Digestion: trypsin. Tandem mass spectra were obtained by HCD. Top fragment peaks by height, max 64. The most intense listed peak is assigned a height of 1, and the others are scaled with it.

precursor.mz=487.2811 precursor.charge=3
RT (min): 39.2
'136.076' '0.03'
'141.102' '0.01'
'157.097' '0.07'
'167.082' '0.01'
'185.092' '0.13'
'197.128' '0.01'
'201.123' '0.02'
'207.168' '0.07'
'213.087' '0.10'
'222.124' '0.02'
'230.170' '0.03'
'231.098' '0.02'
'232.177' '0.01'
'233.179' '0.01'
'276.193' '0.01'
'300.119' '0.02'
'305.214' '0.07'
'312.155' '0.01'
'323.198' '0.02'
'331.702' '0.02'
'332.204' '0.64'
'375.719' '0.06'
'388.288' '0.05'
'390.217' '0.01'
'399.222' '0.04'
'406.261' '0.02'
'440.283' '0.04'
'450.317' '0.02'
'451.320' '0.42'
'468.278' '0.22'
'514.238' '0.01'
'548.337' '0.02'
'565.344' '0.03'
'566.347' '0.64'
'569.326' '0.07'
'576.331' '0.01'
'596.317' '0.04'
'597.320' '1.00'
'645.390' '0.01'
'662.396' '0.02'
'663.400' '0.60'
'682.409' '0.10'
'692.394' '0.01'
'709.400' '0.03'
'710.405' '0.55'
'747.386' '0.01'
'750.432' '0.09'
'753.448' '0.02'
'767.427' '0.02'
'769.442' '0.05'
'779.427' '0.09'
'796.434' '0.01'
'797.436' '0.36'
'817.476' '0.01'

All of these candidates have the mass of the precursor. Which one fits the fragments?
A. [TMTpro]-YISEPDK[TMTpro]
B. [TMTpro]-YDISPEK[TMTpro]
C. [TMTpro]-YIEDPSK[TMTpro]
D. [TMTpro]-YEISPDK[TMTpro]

[TMTpro]-YEISPDK[TMTpro], choice D. Matched ions (b and y): 6 for A, 2 for B, 5 for C and 10 for D.

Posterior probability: 99%
Peak assignments:
- 597.320: b2
- 566.347: y2
- 332.204: y3²⁺
- 663.400: y3
- 710.405: b3
- 451.320: y1
- 797.436: b4
- 468.278: b1
- 185.092: internal SP
- 682.409: a3
- 213.087: internal PD
- 779.427: b4-H2O
- 750.432: y4
- 569.326: a2
- 157.097: internal SP-CO
- 305.214: cleaved tag
- 375.719: y4²⁺
- 769.442: a4
- 440.283: a1
- 136.076: imm(Y)
- 201.123: internal IS
- 323.198: y3-H2O²⁺
- 548.337: y2-H2O
- 300.119: internal SPD
- 645.390: y3-H2O
- 692.394: b3-H2O
- 167.082: internal SP-H2O